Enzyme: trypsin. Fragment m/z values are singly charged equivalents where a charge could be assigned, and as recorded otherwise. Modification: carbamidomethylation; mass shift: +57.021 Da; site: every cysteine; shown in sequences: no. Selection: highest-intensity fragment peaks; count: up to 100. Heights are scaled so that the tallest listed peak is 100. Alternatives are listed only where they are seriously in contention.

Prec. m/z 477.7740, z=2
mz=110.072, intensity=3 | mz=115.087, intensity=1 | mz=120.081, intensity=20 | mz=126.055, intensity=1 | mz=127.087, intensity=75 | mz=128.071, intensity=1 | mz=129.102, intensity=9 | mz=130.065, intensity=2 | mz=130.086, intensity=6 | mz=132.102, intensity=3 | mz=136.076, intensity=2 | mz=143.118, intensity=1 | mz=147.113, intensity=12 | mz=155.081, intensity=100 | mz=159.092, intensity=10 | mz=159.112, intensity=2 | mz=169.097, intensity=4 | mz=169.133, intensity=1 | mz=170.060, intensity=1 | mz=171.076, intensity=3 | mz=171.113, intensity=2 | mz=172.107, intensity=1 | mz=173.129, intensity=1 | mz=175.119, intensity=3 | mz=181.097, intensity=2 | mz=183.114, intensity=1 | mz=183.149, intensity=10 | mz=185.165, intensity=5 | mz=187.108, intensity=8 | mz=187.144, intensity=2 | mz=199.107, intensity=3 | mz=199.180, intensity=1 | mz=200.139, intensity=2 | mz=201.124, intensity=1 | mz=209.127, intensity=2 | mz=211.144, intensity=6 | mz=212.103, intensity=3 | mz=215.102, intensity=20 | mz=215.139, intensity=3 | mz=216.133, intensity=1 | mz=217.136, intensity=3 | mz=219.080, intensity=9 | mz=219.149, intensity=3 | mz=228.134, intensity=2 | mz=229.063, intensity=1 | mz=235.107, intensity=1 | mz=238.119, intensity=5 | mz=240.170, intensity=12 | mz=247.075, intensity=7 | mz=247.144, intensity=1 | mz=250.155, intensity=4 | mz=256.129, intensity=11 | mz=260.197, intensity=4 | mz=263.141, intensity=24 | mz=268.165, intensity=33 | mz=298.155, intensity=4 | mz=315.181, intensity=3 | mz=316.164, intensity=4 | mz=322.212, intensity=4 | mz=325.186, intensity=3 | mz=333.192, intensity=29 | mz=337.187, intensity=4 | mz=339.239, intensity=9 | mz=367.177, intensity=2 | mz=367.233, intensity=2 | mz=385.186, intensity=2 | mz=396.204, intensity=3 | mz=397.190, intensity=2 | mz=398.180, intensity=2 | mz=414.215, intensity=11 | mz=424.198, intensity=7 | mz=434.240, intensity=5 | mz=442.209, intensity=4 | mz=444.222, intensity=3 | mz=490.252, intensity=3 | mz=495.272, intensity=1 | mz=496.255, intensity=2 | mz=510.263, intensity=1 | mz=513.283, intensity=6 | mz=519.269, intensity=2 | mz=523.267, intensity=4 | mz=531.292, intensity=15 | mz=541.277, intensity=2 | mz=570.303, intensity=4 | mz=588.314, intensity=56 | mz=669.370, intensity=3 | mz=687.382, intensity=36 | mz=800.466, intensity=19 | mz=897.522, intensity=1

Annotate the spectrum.
a2	127.087
y1-H2O	129.102
y1-NH3	130.086
y1	147.113
b2	155.081
immonium W	159.092
internal PT-CO	171.113
internal PT-H2O	181.097
internal PL-CO	183.149
internal PT	199.107
internal PL	211.144
internal GPT-H2O	238.119
a3	240.170
b3-H2O	250.155
internal GPT	256.129
b3	268.165
y2-H2O	315.181
y2-NH3	316.164
y2	333.192
a4	339.239
internal PTW-H2O	367.177
b4	367.233
internal PTW	385.186
y3	434.240
internal GPTW	442.209
y4-H2O	513.283
y4	531.292
y5-H2O	570.303
y5	588.314
y6-H2O	669.370
y6	687.382
y7	800.466
y8	897.522

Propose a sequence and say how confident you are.
1. GPLVGPTWK (confidence 0.99)

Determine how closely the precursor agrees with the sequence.
With a calculated m/z of 477.7740, the error comes to 0.0 ppm.

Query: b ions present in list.
b2, b3 and b4.

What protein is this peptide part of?
Phosphatidylinositol transfer protein alpha isoform (LOC118274636, A0A9R0DTC3, Spodoptera frugiperda), residues 176 to 184; number of other genes with the same peptide: 1.